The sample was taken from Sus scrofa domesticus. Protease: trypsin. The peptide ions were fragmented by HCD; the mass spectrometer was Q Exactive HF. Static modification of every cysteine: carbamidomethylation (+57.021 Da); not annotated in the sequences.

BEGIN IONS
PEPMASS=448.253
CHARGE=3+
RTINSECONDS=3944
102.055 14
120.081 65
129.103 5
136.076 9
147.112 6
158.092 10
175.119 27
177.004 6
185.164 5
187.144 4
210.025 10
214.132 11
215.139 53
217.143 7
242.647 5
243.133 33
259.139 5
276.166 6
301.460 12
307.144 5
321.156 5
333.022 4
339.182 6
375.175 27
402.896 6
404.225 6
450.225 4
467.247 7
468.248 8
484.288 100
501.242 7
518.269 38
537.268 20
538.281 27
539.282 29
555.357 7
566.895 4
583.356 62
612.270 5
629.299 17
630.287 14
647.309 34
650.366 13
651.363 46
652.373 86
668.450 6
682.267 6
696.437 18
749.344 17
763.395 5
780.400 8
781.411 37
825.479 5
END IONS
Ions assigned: 484.288 b4; 583.356 b5; 518.269 y4; 647.309 y5; 175.119 y1; 696.437 b6; 629.299 y5-H2O; 102.055 immonium E; 630.287 y5-NH3; 158.092 y1-NH3; 555.357 a5; 501.242 y4-NH3; 404.225 y3; 276.166 y2; 825.479 b7; 242.647 b4(2+); 259.139 y2-NH3
Leading candidate: IRVDVLENQTR [99%]
Bonds covered: 7 of 10; Observed mass: 1341.737 Da